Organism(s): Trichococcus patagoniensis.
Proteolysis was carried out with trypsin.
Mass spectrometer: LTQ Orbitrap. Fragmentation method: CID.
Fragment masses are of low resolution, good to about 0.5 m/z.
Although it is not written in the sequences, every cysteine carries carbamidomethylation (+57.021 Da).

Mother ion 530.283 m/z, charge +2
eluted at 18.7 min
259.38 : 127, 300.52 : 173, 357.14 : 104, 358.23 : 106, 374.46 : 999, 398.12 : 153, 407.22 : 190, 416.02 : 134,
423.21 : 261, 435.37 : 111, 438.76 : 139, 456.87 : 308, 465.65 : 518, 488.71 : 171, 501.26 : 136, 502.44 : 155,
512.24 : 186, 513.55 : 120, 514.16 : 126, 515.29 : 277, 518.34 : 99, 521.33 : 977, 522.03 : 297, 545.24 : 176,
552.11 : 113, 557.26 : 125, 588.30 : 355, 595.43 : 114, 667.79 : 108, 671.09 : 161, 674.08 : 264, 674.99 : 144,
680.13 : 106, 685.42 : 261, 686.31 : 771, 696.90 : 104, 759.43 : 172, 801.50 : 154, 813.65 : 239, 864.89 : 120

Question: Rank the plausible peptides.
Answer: {"FVQGIENPR": "almost certain, 99%"}

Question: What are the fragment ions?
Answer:
515.29: y4
685.42: y6
407.22: y7^2+
456.87: y8^2+
545.24: b5
357.14: b3-H2O
358.23: b3-NH3
521.33: prec-H2O^2+

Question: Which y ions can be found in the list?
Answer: y4, y6, y7 and y8.

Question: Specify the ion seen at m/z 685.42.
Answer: Peak m/z 685.42 -> y6: the last 6 residues (GIENPR), charge 1+.

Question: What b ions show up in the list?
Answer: b5.